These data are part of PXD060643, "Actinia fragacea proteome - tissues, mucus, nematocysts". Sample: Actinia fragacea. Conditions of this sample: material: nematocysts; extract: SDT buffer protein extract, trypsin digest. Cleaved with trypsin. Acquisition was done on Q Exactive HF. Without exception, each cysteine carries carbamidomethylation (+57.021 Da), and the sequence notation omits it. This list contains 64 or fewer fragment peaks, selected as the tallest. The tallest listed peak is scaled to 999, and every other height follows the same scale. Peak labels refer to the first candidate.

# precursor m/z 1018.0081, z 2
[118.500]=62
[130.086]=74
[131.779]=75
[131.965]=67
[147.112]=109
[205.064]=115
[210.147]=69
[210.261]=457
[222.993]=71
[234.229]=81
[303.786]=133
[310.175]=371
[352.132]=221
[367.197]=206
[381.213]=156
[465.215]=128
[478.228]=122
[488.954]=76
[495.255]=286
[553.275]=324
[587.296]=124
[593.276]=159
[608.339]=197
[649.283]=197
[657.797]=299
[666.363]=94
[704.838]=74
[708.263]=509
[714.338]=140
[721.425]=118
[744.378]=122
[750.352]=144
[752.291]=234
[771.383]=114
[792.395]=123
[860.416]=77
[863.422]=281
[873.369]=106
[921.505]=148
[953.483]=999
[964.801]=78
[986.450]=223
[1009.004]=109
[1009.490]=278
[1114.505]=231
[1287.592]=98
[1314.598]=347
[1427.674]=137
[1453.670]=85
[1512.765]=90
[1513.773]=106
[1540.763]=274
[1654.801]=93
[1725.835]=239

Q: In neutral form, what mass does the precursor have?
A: Subtract 1.00728 from the m/z and multiply the result by 2: 2034.002 Da.

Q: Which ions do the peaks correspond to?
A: y(1)-NH3 at 130.09, y(1) at 147.11, y(2) at 310.18, y(3) at 381.21, y(4)-NH3 at 478.23, y(4) at 495.26, b(10)^2 at 593.28, y(5) at 608.34, b(11)-NH3^2 at 649.28, b(11)^2 at 657.80, b(12)^2 at 714.34, y(6) at 721.43, b(15)^2 at 863.42, b(7) at 873.37, y(8) at 921.51, b(8) at 986.45, parent-H2O^2 at 1009.00, parent-NH3^2 at 1009.49, b(9) at 1114.51, b(11) at 1314.60, b(12) at 1427.67, a(13) at 1512.77, a(13)+i at 1513.77, b(13) at 1540.76, b(14) at 1654.80, b(15) at 1725.84

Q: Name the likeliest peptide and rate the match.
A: SQERENELQAELLNAYK (prob. 99%)

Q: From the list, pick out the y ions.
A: y1, y2, y3, y4, y5, y6 and y8.

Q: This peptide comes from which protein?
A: Major antigen-like (LOC116302485, A0A6P8ILG1, Actinia tenebrosa), residues 2551 to 2567.